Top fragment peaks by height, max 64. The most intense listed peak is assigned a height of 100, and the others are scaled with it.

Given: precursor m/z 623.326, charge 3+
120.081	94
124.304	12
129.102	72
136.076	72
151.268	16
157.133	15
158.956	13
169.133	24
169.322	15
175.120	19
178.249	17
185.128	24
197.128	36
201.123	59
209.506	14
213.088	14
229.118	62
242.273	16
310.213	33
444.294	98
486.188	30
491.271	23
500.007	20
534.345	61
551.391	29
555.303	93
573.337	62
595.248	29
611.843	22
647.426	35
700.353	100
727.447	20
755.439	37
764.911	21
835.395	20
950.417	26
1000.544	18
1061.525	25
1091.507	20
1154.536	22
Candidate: KLPVLYGFDDM(ox)EGLVR, good
Modifications: oxidation on M11
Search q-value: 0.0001
Observed mass: 1866.956 Da
Residues the ladder does not order: K1-L5, G7-F8, D10-M11, G13-V15
Identified fragments:
- 175.120: y(1)
- 444.294: y(4)
- 573.337: y(5)
- 835.395: y(7)
- 950.417: y(8)
- 1154.536: y(10)
- 551.391: b(5)
- 310.213: LPV internal
- 120.081: immonium F
- 136.076: immonium Y

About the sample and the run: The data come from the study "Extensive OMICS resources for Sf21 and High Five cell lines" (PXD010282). Species listed for the study: Spodoptera frugiperda and Trichoplusia ni. Sample details: strain: High Five; material: cells; extract: tryptic peptides, high pH reversed-phase prefractionated; method: MaxQuant Andromeda peak list, HCD FTMS. Enzymatic digestion was performed using trypsin. The software merged each recognised isotope cluster into one peak at charge 1.